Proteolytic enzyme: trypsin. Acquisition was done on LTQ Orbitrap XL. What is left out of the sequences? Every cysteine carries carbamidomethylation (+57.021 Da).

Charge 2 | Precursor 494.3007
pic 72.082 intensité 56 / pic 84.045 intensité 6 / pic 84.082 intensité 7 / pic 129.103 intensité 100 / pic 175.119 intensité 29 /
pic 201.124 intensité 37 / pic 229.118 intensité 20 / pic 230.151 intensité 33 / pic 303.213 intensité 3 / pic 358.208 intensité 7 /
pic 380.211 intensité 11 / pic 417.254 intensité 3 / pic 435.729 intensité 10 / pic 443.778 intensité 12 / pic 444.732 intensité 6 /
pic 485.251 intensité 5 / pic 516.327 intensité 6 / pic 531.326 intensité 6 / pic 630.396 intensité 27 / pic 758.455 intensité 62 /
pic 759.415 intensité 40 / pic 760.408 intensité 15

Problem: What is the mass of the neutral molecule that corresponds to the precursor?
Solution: With 1.00728 as the proton mass, (m/z − 1.00728) × 2 = 986.587 Da.

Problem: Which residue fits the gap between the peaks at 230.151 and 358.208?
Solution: Peak-to-peak difference 128.057; matches glutamine (Q), residue mass 128.059.

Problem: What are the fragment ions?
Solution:
758.455 → y6
72.082 → V immonium
201.124 → internal VE-CO
230.151 → b2
175.119 → y1
630.396 → y5
229.118 → internal VE
443.778 → y7^2
84.082 → K-NH3 immonium
358.208 → b3
531.326 → y4
84.045 → E-H2O immonium
303.213 → y2

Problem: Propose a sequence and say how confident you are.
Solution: TKQVEVKR, probability 0.99

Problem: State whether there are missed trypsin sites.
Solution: Total missed: 2 (after K2 and K7).